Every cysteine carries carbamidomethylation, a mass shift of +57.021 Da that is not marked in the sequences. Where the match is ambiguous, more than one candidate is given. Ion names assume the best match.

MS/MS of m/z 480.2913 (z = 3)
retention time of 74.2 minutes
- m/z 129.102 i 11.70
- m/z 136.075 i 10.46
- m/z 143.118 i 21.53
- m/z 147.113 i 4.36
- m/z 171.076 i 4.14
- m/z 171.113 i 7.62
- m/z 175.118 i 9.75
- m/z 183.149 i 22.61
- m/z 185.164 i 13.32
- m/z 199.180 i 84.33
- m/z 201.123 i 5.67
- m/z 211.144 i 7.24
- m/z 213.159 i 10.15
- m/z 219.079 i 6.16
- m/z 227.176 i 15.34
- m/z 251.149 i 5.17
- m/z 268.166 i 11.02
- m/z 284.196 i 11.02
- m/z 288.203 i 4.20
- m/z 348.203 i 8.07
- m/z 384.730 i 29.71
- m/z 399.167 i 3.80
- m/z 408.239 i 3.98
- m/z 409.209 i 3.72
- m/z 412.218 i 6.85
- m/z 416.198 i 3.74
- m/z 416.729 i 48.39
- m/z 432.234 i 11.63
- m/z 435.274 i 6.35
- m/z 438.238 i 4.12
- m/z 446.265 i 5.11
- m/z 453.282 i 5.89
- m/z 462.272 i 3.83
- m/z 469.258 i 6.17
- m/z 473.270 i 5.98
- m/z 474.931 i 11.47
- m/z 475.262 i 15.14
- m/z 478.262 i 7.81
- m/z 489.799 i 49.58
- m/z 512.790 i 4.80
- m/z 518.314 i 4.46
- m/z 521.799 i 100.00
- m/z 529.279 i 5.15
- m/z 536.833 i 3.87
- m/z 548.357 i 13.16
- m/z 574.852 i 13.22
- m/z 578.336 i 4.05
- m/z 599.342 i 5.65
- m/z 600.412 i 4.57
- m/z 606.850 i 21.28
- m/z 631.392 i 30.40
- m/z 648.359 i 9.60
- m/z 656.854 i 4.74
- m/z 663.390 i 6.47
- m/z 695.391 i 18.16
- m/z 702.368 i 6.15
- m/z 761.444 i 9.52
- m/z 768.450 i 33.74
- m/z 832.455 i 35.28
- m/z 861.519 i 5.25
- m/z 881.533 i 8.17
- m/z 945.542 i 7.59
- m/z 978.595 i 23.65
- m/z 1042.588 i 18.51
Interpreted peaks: 175.118 [y_1] | 288.203 [y_2] | 435.274 [y_3] | 548.357 [y_4] | 695.391 [y_5] | 348.203 [y_5^2] | 832.455 [y_6] | 416.729 [y_6^2] | 945.542 [y_7] | 473.270 [y_7^2] | 1042.588 [y_8] | 521.799 [y_8^2] | 578.336 [y_9^2] | 606.850 [y_10^2] | 663.390 [y_11^2] | 227.176 [b_2] | 284.196 [b_3] | 446.265 [b_8^2] | 631.392 [y_5-CH4SO] | 768.450 [y_6-CH4SO] | 384.730 [y_6-CH4SO^2] | 881.533 [y_7-CH4SO] | 978.595 [y_8-CH4SO] | 489.799 [y_8-CH4SO^2] | 574.852 [y_10-CH4SO^2] | 199.180 [a_2] | 143.118 [internal IG-CO] | 171.113 [internal IG] | 183.149 [internal LP-CO] | 211.144 [internal LP] | 251.149 [internal IH] | 268.166 [internal GLP]
Rank 1: LIGLPIHM(ox)LFLR, probability 99%
Molecular formula: C69H115N17O14S | Backbone bonds with an ion: 11 of 11 | From protein: Uncharacterized protein (2310061I04Rik, Q3UM69) | Location: 256-267 | Protein's organism: Mus musculus

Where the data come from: Species: Mus musculus. Conditions of this sample: material: tibialis anterior muscle (pooled); extract: diGly (K-ε-GG) ubiquitin remnant peptide enrichment. The digestion used trypsin. Instrument: Orbitrap Fusion Lumos; fragmentation: HCD.